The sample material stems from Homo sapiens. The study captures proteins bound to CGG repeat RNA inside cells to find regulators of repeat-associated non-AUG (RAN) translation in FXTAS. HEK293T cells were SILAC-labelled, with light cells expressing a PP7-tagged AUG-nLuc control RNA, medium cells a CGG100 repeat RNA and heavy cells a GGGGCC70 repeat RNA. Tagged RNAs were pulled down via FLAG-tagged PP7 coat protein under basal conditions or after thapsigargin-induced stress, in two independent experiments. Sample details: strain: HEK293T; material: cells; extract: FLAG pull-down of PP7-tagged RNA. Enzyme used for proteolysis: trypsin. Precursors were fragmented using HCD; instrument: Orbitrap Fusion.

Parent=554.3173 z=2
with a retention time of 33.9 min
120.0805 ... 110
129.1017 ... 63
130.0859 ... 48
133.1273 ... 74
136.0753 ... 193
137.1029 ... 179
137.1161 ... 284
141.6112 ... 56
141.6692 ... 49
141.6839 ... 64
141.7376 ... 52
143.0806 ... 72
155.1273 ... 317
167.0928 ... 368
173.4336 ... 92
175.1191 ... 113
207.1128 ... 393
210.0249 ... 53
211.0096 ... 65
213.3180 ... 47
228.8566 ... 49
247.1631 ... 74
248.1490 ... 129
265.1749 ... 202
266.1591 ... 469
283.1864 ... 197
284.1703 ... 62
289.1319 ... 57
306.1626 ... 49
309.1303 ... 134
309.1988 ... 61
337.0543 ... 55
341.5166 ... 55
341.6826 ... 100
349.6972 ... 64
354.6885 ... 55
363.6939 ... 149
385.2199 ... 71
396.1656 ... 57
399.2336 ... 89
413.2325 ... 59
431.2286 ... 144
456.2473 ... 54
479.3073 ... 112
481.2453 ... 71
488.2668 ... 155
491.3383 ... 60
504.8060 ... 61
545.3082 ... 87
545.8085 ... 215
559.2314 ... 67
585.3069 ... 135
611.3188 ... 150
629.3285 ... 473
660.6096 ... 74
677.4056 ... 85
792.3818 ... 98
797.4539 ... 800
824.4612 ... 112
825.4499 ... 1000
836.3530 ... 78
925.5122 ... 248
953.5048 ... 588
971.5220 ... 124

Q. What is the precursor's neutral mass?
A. By the relation M = (m/z − 1.00728) × 2, M is 1106.620 Da.

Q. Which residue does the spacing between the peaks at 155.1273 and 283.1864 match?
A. The two peaks differ by 128.0591; this matches glutamine (Q), residue mass 128.0586.

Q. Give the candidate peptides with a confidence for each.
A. {"YTR(+10)PTPVQK(+8)": "very high"}

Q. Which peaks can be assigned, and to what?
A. 825.45: b_7+, 797.45: a_7+, 953.50: b_8+, 629.33: b_5+, 266.16: y_2-NH3+, 155.13: y_1+, 137.12: y_1-H2O+, 925.51: a_8+, 545.81: prec-NH3++, 265.17: y_2-H2O+, 283.19: y_2+, 136.08: Y immonium, 611.32: b_5-H2O+, 363.69: b_6++, 431.23: b_3+, 479.31: y_4+, 545.31: prec-H2O++, 677.41: y_6+, 413.23: b_7++, 354.69: b_6-H2O++, 306.16: b_5-H2O++

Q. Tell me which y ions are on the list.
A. y1, y2, y4 and y6.

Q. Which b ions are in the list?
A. b3, b5, b6, b7 and b8.

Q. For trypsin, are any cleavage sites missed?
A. None present.